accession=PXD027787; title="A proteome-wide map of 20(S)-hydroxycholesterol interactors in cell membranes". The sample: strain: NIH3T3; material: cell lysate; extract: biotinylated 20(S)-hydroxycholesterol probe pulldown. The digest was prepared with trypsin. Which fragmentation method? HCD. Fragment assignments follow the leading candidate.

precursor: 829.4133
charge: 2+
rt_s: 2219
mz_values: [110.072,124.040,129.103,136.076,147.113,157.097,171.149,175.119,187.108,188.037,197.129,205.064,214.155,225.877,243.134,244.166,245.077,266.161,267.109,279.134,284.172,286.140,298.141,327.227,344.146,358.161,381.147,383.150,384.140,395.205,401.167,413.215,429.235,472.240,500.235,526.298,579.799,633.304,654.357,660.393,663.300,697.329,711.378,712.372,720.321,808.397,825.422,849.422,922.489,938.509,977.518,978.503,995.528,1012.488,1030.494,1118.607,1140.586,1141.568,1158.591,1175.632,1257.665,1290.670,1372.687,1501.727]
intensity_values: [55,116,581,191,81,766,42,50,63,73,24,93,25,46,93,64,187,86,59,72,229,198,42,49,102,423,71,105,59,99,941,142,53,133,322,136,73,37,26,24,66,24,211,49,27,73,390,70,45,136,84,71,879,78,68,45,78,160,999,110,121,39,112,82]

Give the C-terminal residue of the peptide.
It is lysine (K).

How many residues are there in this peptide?
It has 14 residues.

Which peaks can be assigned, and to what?
147.113 -> y1; 284.172 -> y2; 413.215 -> y3; 526.298 -> y4; 654.357 -> y5; 711.378 -> y6; 825.422 -> y7; 938.509 -> y8; 995.528 -> y9; 1158.591 -> y10; 579.799 -> y10++; 1257.665 -> y11; 1372.687 -> y12; 1501.727 -> y13; 157.097 -> b1; 286.140 -> b2; 401.167 -> b3; 500.235 -> b4; 663.300 -> b5; 720.321 -> b6; 266.161 -> y2-H2O; 395.205 -> y3-H2O; 808.397 -> y7-NH3; 977.518 -> y9-H2O; 978.503 -> y9-NH3; 1140.586 -> y10-H2O; 1141.568 -> y10-NH3; 129.103 -> a1; 472.240 -> a4; 243.134 -> internal IE; 245.077 -> internal ED; 267.109 -> internal EH; 344.146 -> internal EDV; 110.072 -> immonium H; 136.076 -> immonium Y

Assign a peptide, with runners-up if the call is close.
  (+43.01)-IEDVYGLNGQIEHK	0.90

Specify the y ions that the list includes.
y1, y2, y3, y4, y5, y6, y7, y8, y9, y10, y11, y12 and y13.

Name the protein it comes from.
Lipid droplet-associated hydrolase (Ldah, Q8BVA5), residues 107 to 120.